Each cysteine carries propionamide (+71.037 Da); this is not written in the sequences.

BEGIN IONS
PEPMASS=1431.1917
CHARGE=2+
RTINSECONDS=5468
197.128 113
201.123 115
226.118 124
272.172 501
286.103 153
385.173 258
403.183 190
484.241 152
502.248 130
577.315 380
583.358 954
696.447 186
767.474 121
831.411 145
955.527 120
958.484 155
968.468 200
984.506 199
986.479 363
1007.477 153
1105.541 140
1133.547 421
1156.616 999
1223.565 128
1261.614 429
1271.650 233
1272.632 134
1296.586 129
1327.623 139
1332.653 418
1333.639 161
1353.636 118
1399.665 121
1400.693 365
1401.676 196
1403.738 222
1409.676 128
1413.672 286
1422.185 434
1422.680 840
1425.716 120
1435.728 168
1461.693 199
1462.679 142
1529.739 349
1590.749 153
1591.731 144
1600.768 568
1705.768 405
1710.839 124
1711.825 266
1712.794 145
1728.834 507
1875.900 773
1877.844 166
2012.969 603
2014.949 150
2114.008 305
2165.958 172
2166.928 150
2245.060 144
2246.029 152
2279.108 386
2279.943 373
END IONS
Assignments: {"272.172": "y2", "583.358": "y5", "696.447": "y6", "767.474": "y7", "831.411": "b8-H2O", "955.527": "y9", "958.484": "a9", "968.468": "b9-H2O", "986.479": "b9", "1133.547": "b10", "1156.616": "y12", "1261.614": "b11", "1271.650": "y13", "1296.586": "y24(2+)", "1332.653": "b12", "1400.693": "y14", "1422.185": "prec-H2O(2+)", "1422.680": "prec-NH3(2+)", "1461.693": "b13", "1529.739": "y15", "1590.749": "b14", "1600.768": "y16", "1705.768": "b15", "1710.839": "y17-H2O", "1711.825": "y17-NH3", "1728.834": "y17", "1875.900": "y18", "2012.969": "y19", "2114.008": "y20", "2165.958": "b21", "2245.060": "y21"}
Likeliest peptide: VGLFAEMTHFQAEEDGGSGMALPTLPR
Posterior probability: 0.99
Competing matches: none found
Modifications: none
Formula: C125H193N33O40S2
Mass error: +5.7 ppm
Share of listed intensity explained: 66%
Protein: Rho guanine nucleotide exchange factor 2 (ARHGEF2, Q92974)
Location: 612-638
Precursor neutral mass: 2860.369 Da
Order not fixed by the main ion series: V1-L3, F4-E6, G16-S18, G19-M20, P23-L25, P26-R27

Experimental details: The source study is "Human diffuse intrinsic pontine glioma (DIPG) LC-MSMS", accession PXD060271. The sample was sourced from Homo sapiens. For digestion, trypsin was used. The measurements used Q Exactive HF as the mass spectrometer and HCD for fragmentation.